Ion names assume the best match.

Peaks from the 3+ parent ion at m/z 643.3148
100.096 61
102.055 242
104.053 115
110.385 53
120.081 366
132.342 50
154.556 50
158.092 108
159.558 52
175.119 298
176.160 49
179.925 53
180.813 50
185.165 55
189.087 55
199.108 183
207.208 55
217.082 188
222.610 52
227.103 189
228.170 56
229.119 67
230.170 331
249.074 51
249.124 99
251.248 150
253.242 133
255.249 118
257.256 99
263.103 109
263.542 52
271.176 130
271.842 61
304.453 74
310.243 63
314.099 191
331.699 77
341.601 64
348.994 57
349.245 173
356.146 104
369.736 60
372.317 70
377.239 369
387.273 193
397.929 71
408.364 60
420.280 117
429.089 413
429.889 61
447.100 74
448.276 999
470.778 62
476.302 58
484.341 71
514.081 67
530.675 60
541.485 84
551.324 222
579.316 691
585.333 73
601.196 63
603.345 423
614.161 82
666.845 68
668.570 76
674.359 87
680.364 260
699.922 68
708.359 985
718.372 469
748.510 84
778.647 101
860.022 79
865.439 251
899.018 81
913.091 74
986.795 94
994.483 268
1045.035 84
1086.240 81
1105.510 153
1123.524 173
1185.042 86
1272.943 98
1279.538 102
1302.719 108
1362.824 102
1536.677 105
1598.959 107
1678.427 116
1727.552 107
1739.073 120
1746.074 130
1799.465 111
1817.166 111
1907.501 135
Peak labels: 102.055: E immonium, 104.053: M immonium, 120.081: F immonium, 158.092: y1-NH3, 175.119: y1, 189.087: int. SE-CO, 199.108: int. EP-CO, 217.082: int. SE, 227.103: int. EP, 229.119: int. EV, 230.170: intact tag, 263.103: int. FD, 271.176: y2-NH3, 349.245: a1, 356.146: int. EPE, 377.239: b1, 387.273: y3, 420.280: a2, 448.276: b2, 551.324: a3, 579.316: b3, 585.333: y5-H2O, 603.345: y5, 680.364: a4, 708.359: b4, 718.372: y6, 865.439: y7, 994.483: y8, 1105.510: y9-H2O, 1123.524: y9
Rank 1: [TMT6plex]-FAMEPEEFDSEVLR (prob. 0.99)
PTMs: a TMT 6/10/11-plex tag on the N-terminus | Chemical formula: C83[13C]4H131N18[15N]O28S | Precursor error: -0.5 ppm | Intensity explained: 59% | Backbone bonds with an ion: 11 of 13 | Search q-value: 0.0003 | From protein: Protein disulfide-isomerase A4 (A0A3Q2CL01) | Protein positions: 478-491 | Taxon: Cyprinodon variegatus | Neutral mass: 1926.923 Da | Order taken from the database: S10-E11, V12-L13

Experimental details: The specimen is from Cyprinodon variegatus. Recorded for this sample: run type: fraction series; material: liver; sex: male; TMT mix: 5 ethinyl estradiol 100 ng/L pools and 5 solvent control (DMSO) pools; time: 7 days exposure. The digesting enzyme was trypsin. Data acquired on LTQ Orbitrap Elite.